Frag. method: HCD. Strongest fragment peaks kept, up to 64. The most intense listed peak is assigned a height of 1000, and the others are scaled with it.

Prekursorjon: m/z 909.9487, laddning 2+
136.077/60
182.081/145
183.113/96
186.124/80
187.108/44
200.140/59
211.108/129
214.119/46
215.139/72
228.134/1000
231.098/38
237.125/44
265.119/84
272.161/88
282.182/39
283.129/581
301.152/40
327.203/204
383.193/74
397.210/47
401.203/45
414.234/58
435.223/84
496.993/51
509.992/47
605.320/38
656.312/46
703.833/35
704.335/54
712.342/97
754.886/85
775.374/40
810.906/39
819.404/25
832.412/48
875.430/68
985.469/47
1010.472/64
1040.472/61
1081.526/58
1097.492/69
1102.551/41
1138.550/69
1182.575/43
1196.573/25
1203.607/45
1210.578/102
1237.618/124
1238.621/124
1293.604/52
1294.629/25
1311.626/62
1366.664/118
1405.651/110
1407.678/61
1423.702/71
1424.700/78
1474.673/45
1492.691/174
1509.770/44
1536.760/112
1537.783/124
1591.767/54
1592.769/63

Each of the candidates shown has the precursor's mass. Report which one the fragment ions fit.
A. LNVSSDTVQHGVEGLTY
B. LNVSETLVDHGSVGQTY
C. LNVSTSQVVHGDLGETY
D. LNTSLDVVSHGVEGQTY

Choice A, LNVSSDTVQHGVEGLTY. The b and y ion matches total 19 for A, 10 for B, 11 for C and 6 for D.

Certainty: almost certain
Fragment matches:
228.13  b2+
283.13  y2+
327.20  b3+
1492.69  y14+
182.08  y1+
211.11  b2-NH3+
1238.62  b12+ M+1
1237.62  b12+
1366.66  b13+
1536.76  b15+
1405.65  y13+
712.34  b14++
272.16  int. GLT
265.12  y2-H2O+
435.22  y4-H2O+
186.12  int. NV-CO
1424.70  b14+ M+1
215.14  int. LT
1423.70  b14+
1138.55  b11+
875.43  y8+
1592.77  y15+ M+1
136.08  imm. Y
200.14  a2+
414.23  b4+
1081.53  b10+
704.34  b14-NH3++ M+1
1591.77  y15+
397.21  b4-NH3+
985.47  y9-H2O+
214.12  int. NV
1474.67  y14-H2O+
1203.61  y11+
401.20  int. EGLT
187.11  int. VS
1102.55  y10+
301.15  int. NVS
810.91  b16-NH3++
703.83  b14-NH3++
819.40  b16++